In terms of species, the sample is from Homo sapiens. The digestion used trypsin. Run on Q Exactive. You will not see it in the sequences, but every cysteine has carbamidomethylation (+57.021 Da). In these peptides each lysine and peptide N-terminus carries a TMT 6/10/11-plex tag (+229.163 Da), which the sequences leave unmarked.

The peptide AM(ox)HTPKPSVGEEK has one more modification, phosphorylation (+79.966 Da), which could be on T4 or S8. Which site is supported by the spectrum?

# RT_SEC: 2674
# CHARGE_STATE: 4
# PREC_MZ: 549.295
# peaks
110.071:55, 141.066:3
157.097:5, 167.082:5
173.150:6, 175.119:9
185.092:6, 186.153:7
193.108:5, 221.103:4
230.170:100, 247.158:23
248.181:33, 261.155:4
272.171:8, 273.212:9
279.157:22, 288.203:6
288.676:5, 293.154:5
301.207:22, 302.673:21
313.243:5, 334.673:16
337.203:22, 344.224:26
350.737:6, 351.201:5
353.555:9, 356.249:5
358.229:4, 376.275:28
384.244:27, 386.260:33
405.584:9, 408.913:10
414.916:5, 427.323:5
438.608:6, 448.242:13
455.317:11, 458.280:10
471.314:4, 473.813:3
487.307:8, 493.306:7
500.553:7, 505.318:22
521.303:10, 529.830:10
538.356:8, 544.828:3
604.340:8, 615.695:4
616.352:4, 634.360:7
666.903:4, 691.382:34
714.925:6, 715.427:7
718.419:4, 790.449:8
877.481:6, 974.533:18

AM(ox)HT(ph)PKPSVGEEK, with T4 as the site. There is a fit between y9 2+ at 714.925, y6 at 877.481 and y7 at 974.533 and T4, and none between y9 2+ at 714.925, y6 at 877.481 and y7 at 974.533 and S8.

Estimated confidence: near certain, 99%
What each peak is:
y1: 376.275
y2: 505.318
y3: 634.360
y4: 691.382
y5: 790.449
y6: 877.481
y7: 974.533
y9 2+: 714.925
b1: 301.207
b2: 448.242
b3 2+: 293.154
y2-H2O: 487.307
y3-H2O: 616.352
b2-CH4SO: 384.244
b3-CH4SO: 521.303
b4-H3PO4 2+: 334.673
a1: 273.212
imm(H): 110.071
cleaved tag: 230.170
y9 2+ 13C: 715.427